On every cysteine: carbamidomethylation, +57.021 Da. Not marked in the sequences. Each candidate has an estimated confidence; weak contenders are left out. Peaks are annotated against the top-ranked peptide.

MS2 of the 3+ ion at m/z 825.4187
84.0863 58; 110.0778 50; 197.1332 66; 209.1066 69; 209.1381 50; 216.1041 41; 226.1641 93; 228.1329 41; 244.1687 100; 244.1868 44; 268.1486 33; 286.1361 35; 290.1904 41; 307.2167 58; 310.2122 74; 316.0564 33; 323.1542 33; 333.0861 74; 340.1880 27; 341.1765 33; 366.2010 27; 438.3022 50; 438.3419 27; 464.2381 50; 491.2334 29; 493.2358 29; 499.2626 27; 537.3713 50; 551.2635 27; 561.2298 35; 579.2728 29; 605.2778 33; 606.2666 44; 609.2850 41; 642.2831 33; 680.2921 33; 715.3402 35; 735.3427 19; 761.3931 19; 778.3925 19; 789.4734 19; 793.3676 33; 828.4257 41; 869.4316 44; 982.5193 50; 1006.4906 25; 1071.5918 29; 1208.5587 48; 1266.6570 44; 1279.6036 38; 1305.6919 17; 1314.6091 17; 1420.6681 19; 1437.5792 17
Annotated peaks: 537.37 = b5; 438.30 = b4; 982.52 = b9; 1208.56 = y10; 1266.66 = b12; 869.43 = b8; 828.43 = y7; 1279.60 = y11; 286.14 = internal GDL; 715.34 = y6; 341.18 = y3-NH3; 340.19 = b6-H2O(2+)
Peptide candidates:
1) KPVIVCGDLNVAHNEIDLENPK - probable, 90%
PTMs: only the fixed ones
Elemental formula: C107H176N30O35S
Calculated mass: 2473.2635 Da
Precursor mass error: -11.8 ppm
Matched intensity: 23%
Backbone bonds with an ion: 8 of 21
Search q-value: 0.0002
Residues the ladder does not order: K1-I4, C6-D8, N10-V11, H13-E15, D17-K22

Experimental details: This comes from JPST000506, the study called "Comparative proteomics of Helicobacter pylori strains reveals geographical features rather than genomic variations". The sample: organism: Helicobacter pylori. The digestion used trypsin.